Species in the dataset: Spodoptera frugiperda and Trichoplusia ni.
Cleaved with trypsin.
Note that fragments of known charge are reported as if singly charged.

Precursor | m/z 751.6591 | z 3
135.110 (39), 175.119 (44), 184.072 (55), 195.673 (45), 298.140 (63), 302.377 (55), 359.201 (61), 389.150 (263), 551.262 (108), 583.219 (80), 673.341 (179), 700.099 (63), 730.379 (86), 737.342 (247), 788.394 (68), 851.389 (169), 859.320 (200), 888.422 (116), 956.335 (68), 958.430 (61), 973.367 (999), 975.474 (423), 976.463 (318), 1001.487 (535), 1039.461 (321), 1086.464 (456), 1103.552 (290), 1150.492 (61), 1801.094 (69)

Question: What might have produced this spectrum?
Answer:
1. NDTDHFENIQSTNWQTM(+15.99)R (99%)

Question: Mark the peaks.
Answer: 175.119 [y1 +R] | 551.262 [y4 +QTM(+15.99)] | 737.342 [y5 +W] | 851.389 [y6 +N] | 1039.461 [y8 +ST] | 583.219 [b5] | 859.320 [b7 +FE] | 973.367 [b8 +N] | 1086.464 [b9 +I] | 673.341 [y5-CH4SO] | 1150.492 [y9-NH3] | 956.335 [b8-NH3]

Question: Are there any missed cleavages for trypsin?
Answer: No.

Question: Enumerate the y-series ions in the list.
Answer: y1, y4, y5, y6 and y8.

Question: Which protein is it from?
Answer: Glutamate--cysteine ligase (LOC118262750, A0A9R0CV58, Spodoptera frugiperda), residues 424 to 441 (other genes whose proteins hold it: 2).

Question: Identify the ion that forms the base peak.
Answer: The peak at m/z 973.367 is assigned to b8, which represents the first 8 residues (NDTDHFEN), charge 1+.